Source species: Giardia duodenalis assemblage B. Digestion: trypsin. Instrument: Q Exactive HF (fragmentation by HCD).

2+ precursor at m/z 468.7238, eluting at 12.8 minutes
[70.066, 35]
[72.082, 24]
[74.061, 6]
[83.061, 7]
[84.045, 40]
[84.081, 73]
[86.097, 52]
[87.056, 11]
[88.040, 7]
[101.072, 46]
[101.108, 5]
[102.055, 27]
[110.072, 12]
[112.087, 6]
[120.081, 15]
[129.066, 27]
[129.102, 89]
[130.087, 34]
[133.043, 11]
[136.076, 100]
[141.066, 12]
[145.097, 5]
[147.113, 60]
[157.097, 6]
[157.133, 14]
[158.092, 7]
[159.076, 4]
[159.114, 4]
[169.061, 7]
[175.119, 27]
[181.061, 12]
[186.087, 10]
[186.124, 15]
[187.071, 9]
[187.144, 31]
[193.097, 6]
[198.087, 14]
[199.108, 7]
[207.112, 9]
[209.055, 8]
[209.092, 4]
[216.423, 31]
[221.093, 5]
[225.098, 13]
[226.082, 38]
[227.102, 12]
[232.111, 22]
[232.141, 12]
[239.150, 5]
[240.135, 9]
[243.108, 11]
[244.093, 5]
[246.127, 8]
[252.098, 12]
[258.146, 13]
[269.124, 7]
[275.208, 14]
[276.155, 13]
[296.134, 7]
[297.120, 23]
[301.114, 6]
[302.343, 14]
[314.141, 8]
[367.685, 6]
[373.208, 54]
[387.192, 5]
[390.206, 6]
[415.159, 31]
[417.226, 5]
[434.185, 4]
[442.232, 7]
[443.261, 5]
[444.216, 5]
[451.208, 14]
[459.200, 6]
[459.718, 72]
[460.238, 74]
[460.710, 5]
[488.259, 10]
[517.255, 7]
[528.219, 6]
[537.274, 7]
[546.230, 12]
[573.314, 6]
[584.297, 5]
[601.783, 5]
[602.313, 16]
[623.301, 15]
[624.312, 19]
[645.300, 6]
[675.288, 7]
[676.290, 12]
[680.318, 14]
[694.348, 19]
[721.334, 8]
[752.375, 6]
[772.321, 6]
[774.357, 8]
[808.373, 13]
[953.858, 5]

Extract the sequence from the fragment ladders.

Precursor m/z 468.7238, charge 2+, neutral mass 935.433 Da.

Starting from water plus a proton (19.018), the y series reads from the C-terminus:
y1 147.113: +128.095 = K
y2 276.155: +129.042 = E
y3 373.208: +97.053 = P
y4 460.238: +87.030 = S
y5 623.301: +163.063 = Y
y6 694.348: +71.047 = A
y7 808.373: +114.025 = N
From the end of the y ladder to the whole peptide (MH+): 128.07 = Q

Take a proton (1.007) as the start and read the b series from the N-terminus:
b2 243.108: +242.101 = tentatively N + Q, order unknown
b3 314.141: +71.033 = A

QNAYSPEK is the matched peptide, and its calculated mass is 935.435 Da.

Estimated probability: 99%
Peaks accounted for: {"136.076": "imm. Y", "129.102": "y1-H2O", "460.238": "y4", "84.081": "imm. K-NH3", "459.718": "prec-H2O^2", "147.113": "y1", "373.208": "y3", "101.072": "a1", "84.045": "imm. E-H2O", "226.082": "b2-NH3", "70.066": "imm. P", "130.087": "y1-NH3", "102.055": "imm. E", "297.120": "b3-NH3", "694.348": "y6", "623.301": "y5", "808.373": "y7", "225.098": "b2-H2O", "276.155": "y2", "258.146": "y2-H2O", "546.230": "b5-H2O", "87.056": "imm. N", "243.108": "b2", "314.141": "b3", "296.134": "b3-H2O", "442.232": "y4-H2O", "772.321": "b7-H2O", "459.200": "b4-H2O", "101.108": "imm. K"}